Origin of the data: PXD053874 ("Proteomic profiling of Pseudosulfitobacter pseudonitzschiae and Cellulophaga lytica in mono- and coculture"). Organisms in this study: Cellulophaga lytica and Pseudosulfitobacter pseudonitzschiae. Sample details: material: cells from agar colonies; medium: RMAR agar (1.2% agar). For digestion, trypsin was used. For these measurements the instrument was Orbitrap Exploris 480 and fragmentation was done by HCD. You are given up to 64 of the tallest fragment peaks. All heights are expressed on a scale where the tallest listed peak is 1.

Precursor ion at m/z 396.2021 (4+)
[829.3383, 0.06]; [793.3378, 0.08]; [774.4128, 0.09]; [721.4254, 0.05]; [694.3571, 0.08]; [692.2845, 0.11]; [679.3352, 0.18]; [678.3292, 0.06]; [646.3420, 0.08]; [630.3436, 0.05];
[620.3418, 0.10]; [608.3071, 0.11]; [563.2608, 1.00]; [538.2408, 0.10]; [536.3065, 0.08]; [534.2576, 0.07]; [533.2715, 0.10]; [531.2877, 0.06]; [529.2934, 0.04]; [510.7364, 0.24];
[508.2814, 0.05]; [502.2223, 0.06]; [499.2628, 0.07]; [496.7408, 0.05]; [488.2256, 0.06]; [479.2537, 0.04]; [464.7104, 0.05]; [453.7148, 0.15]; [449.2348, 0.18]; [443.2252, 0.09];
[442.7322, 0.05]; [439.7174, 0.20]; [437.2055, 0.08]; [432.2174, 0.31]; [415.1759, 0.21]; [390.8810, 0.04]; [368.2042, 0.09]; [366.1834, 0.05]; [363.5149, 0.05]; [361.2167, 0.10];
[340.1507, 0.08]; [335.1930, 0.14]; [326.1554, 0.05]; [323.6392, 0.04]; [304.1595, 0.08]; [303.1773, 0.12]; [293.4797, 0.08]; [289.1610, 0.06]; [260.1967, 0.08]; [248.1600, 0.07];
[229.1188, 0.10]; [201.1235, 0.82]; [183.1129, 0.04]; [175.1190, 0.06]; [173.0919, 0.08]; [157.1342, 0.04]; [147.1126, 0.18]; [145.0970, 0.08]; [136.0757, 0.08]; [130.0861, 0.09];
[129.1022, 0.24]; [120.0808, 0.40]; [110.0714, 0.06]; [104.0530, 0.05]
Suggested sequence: FGEHAHNININSTK
Confidence: secure
Formula: C68H104N22O22; Monoisotopic mass: 1580.7696 Da; Error: +6.1 ppm; Intensity explained: 25%; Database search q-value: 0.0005
Ion assignments: 110.0714 Imm-H, 120.0808 Imm-F, 129.1022 y1-18, 130.0861 y1-17, 147.1126 y1, 248.1600 y2, 335.1930 y3, 340.1507 b6^2+, 449.2348 y4, 453.7148 b8^2+, 502.2223 b9-17^2+, 510.7364 b9^2+, 793.3378 b7